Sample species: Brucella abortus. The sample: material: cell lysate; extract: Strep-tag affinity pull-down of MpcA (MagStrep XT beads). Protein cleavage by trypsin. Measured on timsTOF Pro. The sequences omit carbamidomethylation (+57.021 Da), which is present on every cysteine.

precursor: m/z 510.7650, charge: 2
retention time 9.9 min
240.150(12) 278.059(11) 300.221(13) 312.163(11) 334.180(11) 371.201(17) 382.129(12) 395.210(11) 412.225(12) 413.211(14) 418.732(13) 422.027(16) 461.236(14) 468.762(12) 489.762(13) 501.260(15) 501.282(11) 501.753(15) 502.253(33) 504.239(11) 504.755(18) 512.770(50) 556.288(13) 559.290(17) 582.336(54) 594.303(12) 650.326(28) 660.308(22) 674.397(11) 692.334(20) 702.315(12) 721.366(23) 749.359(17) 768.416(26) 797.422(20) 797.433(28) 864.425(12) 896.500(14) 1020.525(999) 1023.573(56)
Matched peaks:
y6: 650.326
y8(2+) +RD: 461.236
b3 +VRD: 371.201
b6 +GYT: 692.334
b7 +G: 749.359
y3-NH3: 312.163
y4-H2O: 412.225
y4-NH3: 413.211
a7: 721.366
parent-H2O(2+): 501.753
parent-NH3(2+): 502.253
parent: 1020.525
Potential peptides:
1. VRDGYTGPR (confidence 90%)
Calculated monoisotopic mass: 1019.5148 Da
Mass error: +0.6 ppm
Explained intensity: 69%
Backbone bonds with an ion: 4 of 8
Source protein: 4-hydroxy-tetrahydrodipicolinate reductase (dapB, Q576R4)
Protein's organism: Brucella abortus
Residues whose order the peaks leave open: R2-D3, G4-T6, P8-R9